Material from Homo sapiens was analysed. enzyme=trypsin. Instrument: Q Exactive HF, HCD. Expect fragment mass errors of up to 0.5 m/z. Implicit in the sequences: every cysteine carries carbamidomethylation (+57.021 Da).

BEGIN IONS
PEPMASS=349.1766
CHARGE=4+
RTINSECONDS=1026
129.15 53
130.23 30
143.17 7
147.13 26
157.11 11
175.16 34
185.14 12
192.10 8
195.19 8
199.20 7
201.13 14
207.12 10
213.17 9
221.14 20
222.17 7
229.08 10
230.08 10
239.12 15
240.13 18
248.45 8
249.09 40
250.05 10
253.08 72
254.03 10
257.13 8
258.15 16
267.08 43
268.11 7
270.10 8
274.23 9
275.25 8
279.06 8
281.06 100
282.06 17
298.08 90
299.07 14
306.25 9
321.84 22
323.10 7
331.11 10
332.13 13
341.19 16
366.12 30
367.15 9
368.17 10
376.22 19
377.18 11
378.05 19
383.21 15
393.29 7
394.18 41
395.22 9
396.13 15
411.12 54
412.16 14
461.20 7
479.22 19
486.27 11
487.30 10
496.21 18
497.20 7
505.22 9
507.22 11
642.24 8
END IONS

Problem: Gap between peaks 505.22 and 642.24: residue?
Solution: With a residue mass of 137.06, histidine (H) matches the gap of 137.02.

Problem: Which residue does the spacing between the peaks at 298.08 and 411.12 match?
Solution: Subtraction gives 113.04, which matches the residue mass of leucine or isoleucine (L/I) (113.08).

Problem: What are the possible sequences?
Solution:
#1 CHLLVEHETQK - 99%

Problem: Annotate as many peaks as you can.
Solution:
129.15	y1-H2O
147.13	y1
253.08	y4²⁺
257.13	y2-H2O
258.15	y2-NH3 or y6³⁺
270.10	a2
298.08	b2
321.84	y5²⁺
376.22	y3
383.21	a3
393.29	b3-H2O
411.12	b3
412.16	b3 13C
505.22	y4
642.24	y5

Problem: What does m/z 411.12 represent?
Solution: The ion at m/z 411.12 is b3, corresponding to the first 3 residues (CHL), charge 1+.

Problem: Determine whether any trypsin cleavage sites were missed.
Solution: The peptide contains none.